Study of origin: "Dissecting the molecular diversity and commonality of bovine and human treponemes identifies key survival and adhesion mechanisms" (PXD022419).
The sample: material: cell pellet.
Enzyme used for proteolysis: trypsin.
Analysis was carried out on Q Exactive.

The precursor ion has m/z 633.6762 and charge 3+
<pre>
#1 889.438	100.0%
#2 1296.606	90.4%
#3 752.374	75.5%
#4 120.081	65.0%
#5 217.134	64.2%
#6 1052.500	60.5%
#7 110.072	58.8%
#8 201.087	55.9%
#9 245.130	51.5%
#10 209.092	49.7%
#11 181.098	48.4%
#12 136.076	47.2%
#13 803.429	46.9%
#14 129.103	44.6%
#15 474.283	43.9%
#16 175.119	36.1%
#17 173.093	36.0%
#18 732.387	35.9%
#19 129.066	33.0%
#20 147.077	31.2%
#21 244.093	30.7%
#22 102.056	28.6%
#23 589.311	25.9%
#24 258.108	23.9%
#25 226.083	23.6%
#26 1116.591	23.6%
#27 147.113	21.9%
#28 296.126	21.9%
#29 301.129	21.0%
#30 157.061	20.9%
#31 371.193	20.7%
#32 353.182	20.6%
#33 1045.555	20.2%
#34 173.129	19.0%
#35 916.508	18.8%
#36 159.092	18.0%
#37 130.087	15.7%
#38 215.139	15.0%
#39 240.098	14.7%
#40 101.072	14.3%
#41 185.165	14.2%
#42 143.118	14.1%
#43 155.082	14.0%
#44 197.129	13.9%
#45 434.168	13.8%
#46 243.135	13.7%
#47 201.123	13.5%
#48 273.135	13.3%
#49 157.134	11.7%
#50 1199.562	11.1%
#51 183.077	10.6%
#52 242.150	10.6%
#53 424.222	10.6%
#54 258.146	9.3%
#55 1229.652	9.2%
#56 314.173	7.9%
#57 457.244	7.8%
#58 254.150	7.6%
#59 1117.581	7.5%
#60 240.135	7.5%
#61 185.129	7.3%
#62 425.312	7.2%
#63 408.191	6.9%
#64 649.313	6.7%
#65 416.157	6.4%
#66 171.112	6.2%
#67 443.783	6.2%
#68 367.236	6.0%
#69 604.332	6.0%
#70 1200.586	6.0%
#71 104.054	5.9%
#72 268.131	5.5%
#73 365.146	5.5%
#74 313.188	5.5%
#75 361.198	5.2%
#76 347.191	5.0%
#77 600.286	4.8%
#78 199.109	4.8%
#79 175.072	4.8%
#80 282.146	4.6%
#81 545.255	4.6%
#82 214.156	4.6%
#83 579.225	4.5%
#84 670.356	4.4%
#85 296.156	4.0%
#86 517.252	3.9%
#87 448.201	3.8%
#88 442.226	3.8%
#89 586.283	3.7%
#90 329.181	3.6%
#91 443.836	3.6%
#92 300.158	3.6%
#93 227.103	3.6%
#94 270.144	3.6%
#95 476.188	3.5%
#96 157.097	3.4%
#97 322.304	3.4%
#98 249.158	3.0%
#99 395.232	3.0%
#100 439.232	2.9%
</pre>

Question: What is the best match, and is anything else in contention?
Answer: EAVIEQLAEIAGAEKAEK - confident, 99%

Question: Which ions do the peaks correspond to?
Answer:
immonium Q 101.072
a1 102.056
y1-H2O 129.103
y1-NH3 130.087
y1 147.113
a2 173.093
b2-H2O 183.077
b2 201.087
y2-H2O 258.146
b3-H2O 282.146
b3 300.158
y3-H2O 329.181
y3 347.191
b4-H2O 395.232
y5 604.332
y13-H2O^2 670.356
y7 732.387
y8 803.429
y9 916.508
y10 1045.555
y11 1116.591
Probable co-eluting peptide: EPSSSIPFYHYDIWR, charge 3, m/z 632.97; its peaks: y1 175.119, b2 227.103, y2 361.198, y3 474.283, y4 589.311, y5 752.374, y6 889.438, y7 1052.500, y8 1199.562